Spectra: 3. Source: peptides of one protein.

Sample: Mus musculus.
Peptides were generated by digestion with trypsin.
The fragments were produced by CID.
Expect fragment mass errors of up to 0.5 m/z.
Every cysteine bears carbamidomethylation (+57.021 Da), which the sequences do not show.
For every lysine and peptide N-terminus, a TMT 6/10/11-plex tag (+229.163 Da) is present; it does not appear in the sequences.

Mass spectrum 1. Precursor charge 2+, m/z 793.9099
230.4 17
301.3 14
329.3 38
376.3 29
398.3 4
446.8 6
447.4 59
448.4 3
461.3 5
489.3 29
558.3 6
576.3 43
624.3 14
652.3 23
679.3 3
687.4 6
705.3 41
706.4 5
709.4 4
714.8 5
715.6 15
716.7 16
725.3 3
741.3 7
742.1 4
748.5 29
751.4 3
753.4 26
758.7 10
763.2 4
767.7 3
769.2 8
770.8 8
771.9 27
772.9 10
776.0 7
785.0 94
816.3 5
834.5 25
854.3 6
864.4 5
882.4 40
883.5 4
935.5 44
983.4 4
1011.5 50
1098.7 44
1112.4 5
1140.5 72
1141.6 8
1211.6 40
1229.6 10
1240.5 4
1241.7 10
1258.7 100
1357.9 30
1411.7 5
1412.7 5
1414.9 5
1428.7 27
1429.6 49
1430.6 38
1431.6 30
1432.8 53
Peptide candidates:
1. VCYTEEEAK: 99%
Fragment matches: [(376.3, "y1"), (447.4, "y2"), (576.3, "y3"), (705.3, "y4"), (834.5, "y5"), (935.5, "y6"), (1098.7, "y7"), (1258.7, "y8"), (329.3, "b1"), (489.3, "b2"), (652.3, "b3"), (753.4, "b4"), (882.4, "b5"), (1011.5, "b6"), (1140.5, "b7"), (1211.6, "b8"), (558.3, "y3-H2O"), (687.4, "y4-H2O"), (1240.5, "y8-H2O"), (864.4, "b5-H2O"), (301.3, "a1"), (461.3, "a2"), (624.3, "a3"), (785.0, "parent-H2O 2+"), (448.4, "y2 M+1"), (706.4, "y4 M+1"), (883.5, "b5 M+1"), (1141.6, "b7 M+1")]

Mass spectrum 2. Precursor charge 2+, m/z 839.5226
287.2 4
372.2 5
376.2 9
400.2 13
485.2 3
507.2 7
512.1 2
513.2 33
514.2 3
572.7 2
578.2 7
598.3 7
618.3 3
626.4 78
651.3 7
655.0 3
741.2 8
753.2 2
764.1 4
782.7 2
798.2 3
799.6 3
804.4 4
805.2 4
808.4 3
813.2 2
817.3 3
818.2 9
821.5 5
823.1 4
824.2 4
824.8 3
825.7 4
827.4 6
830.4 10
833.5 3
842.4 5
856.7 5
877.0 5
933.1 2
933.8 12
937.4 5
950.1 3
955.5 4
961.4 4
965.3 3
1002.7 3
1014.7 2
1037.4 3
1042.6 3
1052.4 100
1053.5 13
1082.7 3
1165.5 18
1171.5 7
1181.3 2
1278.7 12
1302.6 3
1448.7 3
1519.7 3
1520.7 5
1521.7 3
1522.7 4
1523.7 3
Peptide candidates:
1. GLLLPLTYAMK: 99%
Fragment matches: [(376.2, "y1"), (507.2, "y2"), (578.2, "y3"), (741.2, "y4"), (842.4, "y5"), (955.5, "y6"), (1052.4, "y7"), (1165.5, "y8"), (1278.7, "y9"), (287.2, "b1"), (400.2, "b2"), (513.2, "b3"), (626.4, "b4"), (1171.5, "b9"), (1302.6, "b10"), (1082.7, "b8-H2O"), (372.2, "a2"), (485.2, "a3"), (598.3, "a4"), (830.4, "parent-H2O 2+"), (514.2, "b3 M+1"), (1053.5, "y7 M+1")]

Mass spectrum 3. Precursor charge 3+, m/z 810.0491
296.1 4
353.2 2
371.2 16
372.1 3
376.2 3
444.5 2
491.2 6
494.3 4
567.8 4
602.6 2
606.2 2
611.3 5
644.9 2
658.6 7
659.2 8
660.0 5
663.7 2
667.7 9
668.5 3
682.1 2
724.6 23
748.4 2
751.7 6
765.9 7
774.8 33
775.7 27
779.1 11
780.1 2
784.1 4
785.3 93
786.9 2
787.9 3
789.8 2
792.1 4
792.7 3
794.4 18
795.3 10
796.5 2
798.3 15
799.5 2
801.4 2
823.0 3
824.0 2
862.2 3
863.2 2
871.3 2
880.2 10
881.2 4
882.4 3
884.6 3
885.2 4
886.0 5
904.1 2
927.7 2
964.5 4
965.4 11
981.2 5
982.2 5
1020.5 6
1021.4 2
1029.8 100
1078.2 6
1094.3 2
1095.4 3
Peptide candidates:
1. HGGEDYVFSLLTGYCEPPTG: 99%
Fragment matches: [(371.2, "y4"), (880.2, "y8"), (981.2, "y9"), (1094.3, "y10"), (667.7, "b10 2+"), (724.6, "b11 2+"), (774.8, "b12 2+"), (1029.8, "b16 2+"), (862.2, "y8-H2O"), (794.4, "b13-H2O 2+"), (965.4, "b15 2+ or y17-H2O 2+"), (372.1, "y4 M+1"), (863.2, "y8-H2O M+1"), (881.2, "y8 M+1")]

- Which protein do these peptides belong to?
  Cytochrome c1, heme protein, mitochondrial (Cyc1, Q9D0M3).

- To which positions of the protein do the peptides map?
  VCYTEEEAK (138-146), HGGEDYVFSLLTGYCEPPTG (205-224), GLLLPLTYAMK (297-307).

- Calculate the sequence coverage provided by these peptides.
  Residue count: 40 covered of 325 total (12%).